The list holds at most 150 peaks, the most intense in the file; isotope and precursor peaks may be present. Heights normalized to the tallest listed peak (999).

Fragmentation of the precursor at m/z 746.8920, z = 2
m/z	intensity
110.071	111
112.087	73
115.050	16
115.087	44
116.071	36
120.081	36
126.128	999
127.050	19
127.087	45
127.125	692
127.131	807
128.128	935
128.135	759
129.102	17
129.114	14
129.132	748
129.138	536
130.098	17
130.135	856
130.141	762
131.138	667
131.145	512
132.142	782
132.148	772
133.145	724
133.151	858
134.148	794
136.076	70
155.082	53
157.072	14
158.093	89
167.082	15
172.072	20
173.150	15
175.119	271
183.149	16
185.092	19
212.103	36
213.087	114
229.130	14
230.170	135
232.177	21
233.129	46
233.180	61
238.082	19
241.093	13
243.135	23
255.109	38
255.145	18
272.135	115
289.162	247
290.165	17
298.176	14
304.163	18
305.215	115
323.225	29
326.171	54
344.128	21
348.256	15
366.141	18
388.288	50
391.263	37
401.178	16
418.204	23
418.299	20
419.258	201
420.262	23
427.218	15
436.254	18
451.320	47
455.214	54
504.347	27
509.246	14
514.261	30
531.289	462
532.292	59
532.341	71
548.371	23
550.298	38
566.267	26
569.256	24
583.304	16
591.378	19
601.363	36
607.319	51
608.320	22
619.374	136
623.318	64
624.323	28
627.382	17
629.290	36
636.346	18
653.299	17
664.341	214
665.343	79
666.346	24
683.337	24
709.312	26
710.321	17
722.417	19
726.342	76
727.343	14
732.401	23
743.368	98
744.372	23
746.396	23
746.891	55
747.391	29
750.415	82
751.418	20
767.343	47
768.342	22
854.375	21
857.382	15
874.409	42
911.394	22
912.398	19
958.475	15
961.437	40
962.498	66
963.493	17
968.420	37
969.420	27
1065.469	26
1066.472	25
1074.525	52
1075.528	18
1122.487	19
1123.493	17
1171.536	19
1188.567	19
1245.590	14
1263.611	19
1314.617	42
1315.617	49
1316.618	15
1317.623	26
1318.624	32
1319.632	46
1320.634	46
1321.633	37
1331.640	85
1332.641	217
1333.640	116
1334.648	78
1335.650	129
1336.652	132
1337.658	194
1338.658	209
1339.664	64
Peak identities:
175.12,y1
289.16,y2
418.20,y3
531.29,y4
743.37,y6
874.41,y7
961.44,y8
1074.53,y9
419.26,b1
532.34,b2
619.37,b3
750.42,b4
962.50,b6
158.09,y1-NH3
272.14,y2-NH3
401.18,y3-NH3
514.26,y4-NH3
629.29,y5-NH3
726.34,y6-NH3
857.38,y7-NH3
601.36,b3-H2O
732.40,b4-H2O
391.26,a1
504.35,a2
591.38,a3
722.42,a4
746.89,prec++
326.17,PDL internal
344.13,MPD internal
455.21,PDLE internal
569.26,PDLEN internal
112.09,imm R-NH3
129.11,imm R
305.22,cleaved tag
126.13,reporter ion
127.13,reporter ion
127.13,reporter ion
128.13,reporter ion
128.14,reporter ion
129.13,reporter ion
129.14,reporter ion
130.14,reporter ion
130.14,reporter ion
131.14,reporter ion
131.15,reporter ion
132.14,reporter ion
132.15,reporter ion
133.15,reporter ion
133.15,reporter ion
134.15,reporter ion
290.17,y2 M+1
420.26,b1 M+1
532.29,y4 M+1
727.34,y6-NH3 M+1
744.37,y6 M+1
747.39,prec++ M+1
751.42,b4 M+1
1075.53,y9 M+1
Putative IDs:
1. (tmtpro)-NLSMPDLENR, 99%
Modified residues: a TMTpro tag on the N-terminus; Elemental formula: C56[13C]7H106N16[15N]2O21S; Intensity explained: 79%; Backbone bonds with an ion: 8 of 9; Residues whose order the peaks leave open: P5-D6

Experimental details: This sample is of Homo sapiens origin. Sample conditions: strain: LNCaP; material: nuclear lysate. Digestion: trypsin. Tandem mass spectra were obtained on Orbitrap Exploris 480 by means of HCD fragmentation.